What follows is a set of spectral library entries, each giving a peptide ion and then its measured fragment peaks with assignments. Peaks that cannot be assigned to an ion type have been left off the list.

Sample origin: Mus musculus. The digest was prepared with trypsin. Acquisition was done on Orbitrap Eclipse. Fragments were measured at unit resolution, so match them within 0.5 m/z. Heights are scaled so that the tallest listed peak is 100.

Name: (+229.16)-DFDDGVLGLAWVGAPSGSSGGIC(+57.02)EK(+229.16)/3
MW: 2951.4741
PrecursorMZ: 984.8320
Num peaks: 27
345.1 17 b(1)+
376.4 32 y(1)+
439.8 14 b(6)++
607.3 20 b(3)+
665.4 38 y(3)+
666.3 11 y(3)+ 13C
722.2 24 b(4)+
779.3 64 b(5)+
835.6 11 y(5)+
850.4 29 a(6)+
878.4 100 b(6)+
879.4 32 b(6)+ 13C
892.5 26 y(6)+
979.6 17 y(7)+
980.5 12 y(7)+ 13C
991.5 28 b(7)+
992.4 20 b(7)+ 13C
1048.5 93 b(8)+
1049.6 64 b(8)+ 13C
1123.6 19 y(9)+
1133.6 16 a(9)+
1161.6 38 b(9)+
1162.7 15 b(9)+ 13C
1210.5 14 y(10)+
1232.6 42 b(10)+
1233.7 21 b(10)+ 13C
1307.6 37 y(11)+
Est. probability: 0.99

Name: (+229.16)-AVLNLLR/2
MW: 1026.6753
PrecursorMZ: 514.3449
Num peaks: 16
271.2 13 y(2)-NH3+
273.2 13 a(1)+
288.2 6 y(2)+
301.2 27 b(1)+
372.2 9 a(2)+
384.3 6 y(3)-NH3+
400.2 33 b(2)+
498.2 11 y(4)-NH3+
505.7 9 prec-H2O++
599.4 5 a(4)+
627.4 100 b(4)+
712.5 21 a(5)+
727.4 23 y(6)+
728.2 3 y(6)+ 13C
740.6 64 b(5)+
853.5 25 b(6)+
Est. probability: 0.85
Other possibilities: (+229.16)-AVINLLR - 0.15

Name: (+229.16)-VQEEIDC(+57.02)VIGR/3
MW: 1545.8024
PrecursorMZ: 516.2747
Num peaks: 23
215.2 14 y(2)-NH3+
229.2 8 b(2)++
232.2 37 y(2)+
301.2 12 a(1)+
328.2 10 y(3)-NH3+
329.2 41 b(1)+
345.3 54 y(3)+
444.3 33 y(4)+
445.3 11 y(4)+ 13C
457.3 48 b(2)+
458.4 17 b(2)+ 13C
558.3 14 a(3)+
586.3 62 b(3)+
587.3 29 b(3)+ 13C
604.4 51 y(5)+
605.3 21 y(5)+ 13C
715.4 100 b(4)+
716.5 45 b(4)+ 13C
719.4 71 y(6)+
828.4 9 b(5)+
832.4 14 y(7)+
943.5 14 b(6)+
944.6 10 b(6)+ 13C
Est. probability: 0.99